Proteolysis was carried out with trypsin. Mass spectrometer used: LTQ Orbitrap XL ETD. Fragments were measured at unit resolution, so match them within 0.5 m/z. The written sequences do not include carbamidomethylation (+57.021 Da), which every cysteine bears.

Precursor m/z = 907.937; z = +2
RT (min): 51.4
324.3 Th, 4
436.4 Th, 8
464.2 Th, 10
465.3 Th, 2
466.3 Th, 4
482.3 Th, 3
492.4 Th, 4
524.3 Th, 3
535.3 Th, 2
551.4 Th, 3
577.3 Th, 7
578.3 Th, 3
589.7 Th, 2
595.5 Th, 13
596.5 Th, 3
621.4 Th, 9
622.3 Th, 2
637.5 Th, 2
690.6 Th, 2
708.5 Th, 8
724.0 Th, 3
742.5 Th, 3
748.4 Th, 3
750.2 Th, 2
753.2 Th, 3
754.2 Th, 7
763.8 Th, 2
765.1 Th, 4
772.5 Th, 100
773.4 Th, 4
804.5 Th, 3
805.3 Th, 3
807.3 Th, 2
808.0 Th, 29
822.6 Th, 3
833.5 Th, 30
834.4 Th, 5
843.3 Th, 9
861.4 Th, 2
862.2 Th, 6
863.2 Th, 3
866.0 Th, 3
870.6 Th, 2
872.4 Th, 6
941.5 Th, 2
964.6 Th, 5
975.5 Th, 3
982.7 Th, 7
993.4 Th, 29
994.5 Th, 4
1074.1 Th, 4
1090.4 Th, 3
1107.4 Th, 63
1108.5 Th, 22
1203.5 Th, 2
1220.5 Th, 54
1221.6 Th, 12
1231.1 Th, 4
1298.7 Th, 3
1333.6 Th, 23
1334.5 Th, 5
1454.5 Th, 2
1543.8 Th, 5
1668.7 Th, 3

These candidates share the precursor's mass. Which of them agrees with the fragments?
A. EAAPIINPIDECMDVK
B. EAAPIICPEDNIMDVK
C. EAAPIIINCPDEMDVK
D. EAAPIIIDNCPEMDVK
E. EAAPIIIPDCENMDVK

Final answer: C, EAAPIIINCPDEMDVK.

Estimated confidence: 0.99
Annotated peaks:
- b5-18, 464.2
- b5-18+i, 465.3
- b5, 482.3
- y4, 492.4
- b6-18, 577.3
- b6-18+i, 578.3
- b6, 595.5
- b6+i, 596.5
- y5, 621.4
- y5+i, 622.3
- b7-18, 690.6
- b7, 708.5
- y12^2, 724.0
- y13^2, 772.5
- b8-18, 804.5
- y14^2, 808.0
- b8, 822.6
- y7, 833.5
- y7+i, 834.4
- y15^2, 843.3
- b9-18, 964.6
- y8-18, 975.5
- b9, 982.7
- y8, 993.4
- y8+i, 994.5
- y9-17, 1090.4
- y9, 1107.4
- y9+i, 1108.5
- y10, 1220.5
- y10+i, 1221.6
- y11, 1333.6
- y11+i, 1334.5
- y13, 1543.8
- b15, 1668.7